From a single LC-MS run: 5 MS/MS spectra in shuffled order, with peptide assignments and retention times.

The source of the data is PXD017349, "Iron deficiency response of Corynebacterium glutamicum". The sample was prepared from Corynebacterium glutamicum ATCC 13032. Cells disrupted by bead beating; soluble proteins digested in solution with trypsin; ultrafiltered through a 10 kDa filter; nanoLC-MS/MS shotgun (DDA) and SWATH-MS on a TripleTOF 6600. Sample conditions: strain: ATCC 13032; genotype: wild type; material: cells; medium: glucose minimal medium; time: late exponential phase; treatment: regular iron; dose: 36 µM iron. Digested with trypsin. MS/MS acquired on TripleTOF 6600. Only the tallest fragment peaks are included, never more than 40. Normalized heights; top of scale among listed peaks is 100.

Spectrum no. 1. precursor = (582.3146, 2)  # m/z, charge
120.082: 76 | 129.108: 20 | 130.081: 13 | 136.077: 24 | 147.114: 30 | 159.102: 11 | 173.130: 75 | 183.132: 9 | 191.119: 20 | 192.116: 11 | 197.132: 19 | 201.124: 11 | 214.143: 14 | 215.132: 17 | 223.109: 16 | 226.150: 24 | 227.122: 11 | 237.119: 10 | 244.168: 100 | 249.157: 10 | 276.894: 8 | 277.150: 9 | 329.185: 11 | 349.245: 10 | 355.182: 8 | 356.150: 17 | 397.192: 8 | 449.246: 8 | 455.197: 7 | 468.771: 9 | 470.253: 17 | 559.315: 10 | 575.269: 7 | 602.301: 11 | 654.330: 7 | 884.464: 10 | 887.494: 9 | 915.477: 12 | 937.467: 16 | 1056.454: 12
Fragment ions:
m/z 147.11: y(1)
m/z 244.17: y(2)
m/z 559.32: y(5)
m/z 201.12: b(2)
m/z 329.19: b(3)
m/z 173.13: a(2)
m/z 136.08: imm(Y)
Suggested sequence: SLQLYTVDPK
Confidence in the match: 90%
Alternative assignments: nothing close
Eluted at 50.5 min

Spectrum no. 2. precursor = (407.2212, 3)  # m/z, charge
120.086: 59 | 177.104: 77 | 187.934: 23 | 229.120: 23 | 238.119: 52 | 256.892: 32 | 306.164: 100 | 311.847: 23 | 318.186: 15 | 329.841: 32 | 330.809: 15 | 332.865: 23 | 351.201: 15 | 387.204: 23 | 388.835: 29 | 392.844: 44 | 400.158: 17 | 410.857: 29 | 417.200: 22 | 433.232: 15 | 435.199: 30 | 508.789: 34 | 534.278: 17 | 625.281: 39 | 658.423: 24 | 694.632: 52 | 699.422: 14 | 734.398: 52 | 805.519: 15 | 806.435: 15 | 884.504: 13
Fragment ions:
m/z 306.16: y(2)
m/z 534.28: y(4)
m/z 734.40: y(6)
m/z 318.19: b(3)
m/z 417.20: y(3)-18
m/z 177.10: a(2)
Suggested sequence: GFLPASLVEMR
Confidence in the match: 99%
Alternative assignments: nothing close
Eluted at 77.4 min

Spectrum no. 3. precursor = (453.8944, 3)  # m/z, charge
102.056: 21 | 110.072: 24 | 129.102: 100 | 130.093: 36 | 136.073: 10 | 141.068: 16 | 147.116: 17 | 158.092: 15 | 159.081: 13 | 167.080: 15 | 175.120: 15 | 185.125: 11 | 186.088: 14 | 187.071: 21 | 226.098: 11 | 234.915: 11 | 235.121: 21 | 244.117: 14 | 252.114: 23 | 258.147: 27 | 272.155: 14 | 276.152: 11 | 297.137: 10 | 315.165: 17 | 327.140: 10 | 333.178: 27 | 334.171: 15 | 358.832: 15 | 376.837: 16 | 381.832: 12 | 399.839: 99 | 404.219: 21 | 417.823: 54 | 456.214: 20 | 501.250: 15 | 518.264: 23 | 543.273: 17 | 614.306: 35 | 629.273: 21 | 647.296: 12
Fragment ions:
m/z 276.15: y(2)
m/z 333.18: y(3)
m/z 404.22: y(4)
m/z 518.26: y(5)
m/z 647.30: y(6)
m/z 187.07: b(2)
m/z 543.27: b(5)
m/z 614.31: b(6)
m/z 129.10: y(1)-18
m/z 258.15: y(2)-18
m/z 315.17: y(3)-18
m/z 102.06: imm(E)
Suggested sequence: ADIKDAVENAGEK
Confidence in the match: 99%
Alternative assignments: nothing close
Eluted at 26.5 min

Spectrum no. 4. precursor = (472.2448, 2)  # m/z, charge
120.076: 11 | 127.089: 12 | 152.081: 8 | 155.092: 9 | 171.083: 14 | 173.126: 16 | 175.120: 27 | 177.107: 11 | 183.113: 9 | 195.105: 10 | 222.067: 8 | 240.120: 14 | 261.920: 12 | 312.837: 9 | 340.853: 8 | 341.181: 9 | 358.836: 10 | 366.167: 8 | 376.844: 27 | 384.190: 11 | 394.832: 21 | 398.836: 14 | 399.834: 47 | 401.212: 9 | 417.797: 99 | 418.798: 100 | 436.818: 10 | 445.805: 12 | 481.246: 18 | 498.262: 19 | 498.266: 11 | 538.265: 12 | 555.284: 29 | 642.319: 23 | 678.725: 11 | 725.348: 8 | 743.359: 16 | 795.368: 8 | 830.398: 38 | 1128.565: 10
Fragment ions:
m/z 175.12: y(1)
m/z 401.21: y(3)
m/z 498.27: y(4)
m/z 555.28: y(5)
m/z 642.32: y(6)
m/z 743.36: y(7)
m/z 830.40: y(8)
m/z 384.19: y(3)-17
m/z 538.27: y(5)-17
m/z 725.35: y(7)-18
m/z 183.11: b(2)-18
m/z 173.13: a(2)
Suggested sequence: ISTSGPPER
Confidence in the match: 99%
Alternative assignments: nothing close
Eluted at 13.6 min

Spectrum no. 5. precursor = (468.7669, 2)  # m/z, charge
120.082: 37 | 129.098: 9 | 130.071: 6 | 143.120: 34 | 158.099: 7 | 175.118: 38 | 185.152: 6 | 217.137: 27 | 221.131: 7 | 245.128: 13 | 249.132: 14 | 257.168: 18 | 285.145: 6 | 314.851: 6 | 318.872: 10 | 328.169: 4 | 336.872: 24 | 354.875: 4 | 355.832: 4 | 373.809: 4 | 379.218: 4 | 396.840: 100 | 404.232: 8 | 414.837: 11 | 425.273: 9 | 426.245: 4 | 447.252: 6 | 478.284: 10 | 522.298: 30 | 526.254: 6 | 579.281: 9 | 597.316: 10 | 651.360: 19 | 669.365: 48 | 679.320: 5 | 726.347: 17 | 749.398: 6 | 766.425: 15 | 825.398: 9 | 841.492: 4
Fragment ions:
m/z 175.12: y(1)
m/z 522.30: y(4)
m/z 669.37: y(5)
m/z 766.43: y(6)
m/z 404.23: y(3)-17
m/z 651.36: y(5)-18
m/z 749.40: y(6)-17
m/z 143.12: a(2)
m/z 120.08: imm(F)
Suggested sequence: GIPFTFVR
Confidence in the match: 98%
Alternative assignments: nothing close
Eluted at 71.3 min